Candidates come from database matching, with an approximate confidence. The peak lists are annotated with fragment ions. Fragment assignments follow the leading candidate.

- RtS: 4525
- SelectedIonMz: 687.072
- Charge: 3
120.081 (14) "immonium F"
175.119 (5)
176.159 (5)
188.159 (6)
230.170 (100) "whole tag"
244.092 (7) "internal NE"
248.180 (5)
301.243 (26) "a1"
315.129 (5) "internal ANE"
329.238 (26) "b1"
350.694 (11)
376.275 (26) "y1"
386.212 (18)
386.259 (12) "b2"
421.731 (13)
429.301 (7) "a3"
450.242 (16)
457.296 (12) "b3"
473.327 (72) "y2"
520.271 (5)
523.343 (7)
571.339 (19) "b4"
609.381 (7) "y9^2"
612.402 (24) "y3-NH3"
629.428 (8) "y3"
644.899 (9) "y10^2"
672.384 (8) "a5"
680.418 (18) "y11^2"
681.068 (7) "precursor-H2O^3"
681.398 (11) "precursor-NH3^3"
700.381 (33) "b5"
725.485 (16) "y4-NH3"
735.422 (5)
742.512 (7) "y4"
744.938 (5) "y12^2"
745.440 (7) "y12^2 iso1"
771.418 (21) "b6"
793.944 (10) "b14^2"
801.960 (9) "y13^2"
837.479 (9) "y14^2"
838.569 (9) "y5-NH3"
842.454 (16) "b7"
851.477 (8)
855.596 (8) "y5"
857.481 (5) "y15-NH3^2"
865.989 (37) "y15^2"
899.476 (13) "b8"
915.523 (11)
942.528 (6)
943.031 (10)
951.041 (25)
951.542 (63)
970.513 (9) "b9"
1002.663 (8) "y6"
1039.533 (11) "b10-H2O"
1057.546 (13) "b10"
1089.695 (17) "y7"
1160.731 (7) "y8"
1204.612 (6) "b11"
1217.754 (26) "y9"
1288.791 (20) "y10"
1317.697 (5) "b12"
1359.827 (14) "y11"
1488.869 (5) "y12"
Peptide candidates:
- (tmt)-VGANEAAGASFLIRPK(tmt), very strong, 99%
Modifications: a TMT 6/10/11-plex tag on the N-terminus and a TMT 6/10/11-plex tag on K16
Molecular formula: C87[13C]8H157N23[15N]2O25
Share of listed intensity explained: 78%
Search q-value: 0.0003
Precursor neutral mass: 2058.194 Da

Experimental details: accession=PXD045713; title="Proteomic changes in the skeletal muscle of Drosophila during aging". Sample species: Drosophila melanogaster. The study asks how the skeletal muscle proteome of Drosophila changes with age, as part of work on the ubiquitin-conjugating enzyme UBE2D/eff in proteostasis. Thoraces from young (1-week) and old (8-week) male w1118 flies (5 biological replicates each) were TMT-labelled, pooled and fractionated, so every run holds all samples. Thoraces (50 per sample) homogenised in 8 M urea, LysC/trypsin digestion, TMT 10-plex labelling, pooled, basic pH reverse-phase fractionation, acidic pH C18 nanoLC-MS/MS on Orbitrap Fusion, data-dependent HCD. Cleaved with trypsin. Fragmentation was carried out by HCD, with Orbitrap Fusion as the instrument.